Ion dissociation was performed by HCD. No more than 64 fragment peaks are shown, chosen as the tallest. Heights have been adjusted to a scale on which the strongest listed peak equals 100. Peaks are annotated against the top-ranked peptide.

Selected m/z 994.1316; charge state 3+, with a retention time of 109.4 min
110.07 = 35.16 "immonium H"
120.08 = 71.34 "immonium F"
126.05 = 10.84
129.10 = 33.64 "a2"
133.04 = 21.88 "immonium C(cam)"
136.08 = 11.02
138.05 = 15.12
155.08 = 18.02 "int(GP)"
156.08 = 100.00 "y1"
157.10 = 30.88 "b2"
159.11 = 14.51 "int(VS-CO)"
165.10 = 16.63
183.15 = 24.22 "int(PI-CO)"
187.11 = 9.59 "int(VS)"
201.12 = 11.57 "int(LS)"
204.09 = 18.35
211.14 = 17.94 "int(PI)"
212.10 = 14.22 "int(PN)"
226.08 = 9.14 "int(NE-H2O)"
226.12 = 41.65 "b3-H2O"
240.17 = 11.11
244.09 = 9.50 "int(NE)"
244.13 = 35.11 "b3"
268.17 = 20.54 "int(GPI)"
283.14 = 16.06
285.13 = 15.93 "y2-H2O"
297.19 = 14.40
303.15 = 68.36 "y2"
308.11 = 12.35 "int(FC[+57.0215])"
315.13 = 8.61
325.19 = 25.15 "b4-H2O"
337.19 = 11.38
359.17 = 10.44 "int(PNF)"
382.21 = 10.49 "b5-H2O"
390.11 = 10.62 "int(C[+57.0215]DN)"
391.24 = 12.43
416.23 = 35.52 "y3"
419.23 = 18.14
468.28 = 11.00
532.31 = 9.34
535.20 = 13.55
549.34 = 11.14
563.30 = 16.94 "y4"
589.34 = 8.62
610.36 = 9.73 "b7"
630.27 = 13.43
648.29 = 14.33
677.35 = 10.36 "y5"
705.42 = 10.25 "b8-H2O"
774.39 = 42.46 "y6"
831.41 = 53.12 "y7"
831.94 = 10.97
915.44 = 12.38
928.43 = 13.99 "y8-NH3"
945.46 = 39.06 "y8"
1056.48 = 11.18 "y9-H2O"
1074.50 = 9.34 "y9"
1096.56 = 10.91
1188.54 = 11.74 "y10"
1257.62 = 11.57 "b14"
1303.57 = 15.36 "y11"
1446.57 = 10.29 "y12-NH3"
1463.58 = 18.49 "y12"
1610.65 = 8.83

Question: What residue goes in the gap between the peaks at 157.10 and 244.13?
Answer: The step is 87.03; serine (S) has residue mass 87.03 and matches it.

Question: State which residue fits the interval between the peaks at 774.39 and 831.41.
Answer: The observed gap, 57.02, agrees with the residue mass of glycine (G), 57.02.

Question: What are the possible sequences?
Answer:
  GVSVGPILSSSASDIFC[+57.0215]DNENGPNFLFH (prob. 99%)

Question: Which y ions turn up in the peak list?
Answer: y1, y2, y3, y4, y5, y6, y7, y8, y9, y10, y11 and y12.

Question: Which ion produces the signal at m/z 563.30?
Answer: m/z 563.30 is identified as y4, representing the last 4 residues (FLFH), charge 1+.

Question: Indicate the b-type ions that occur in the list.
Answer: b2, b3, b7 and b14.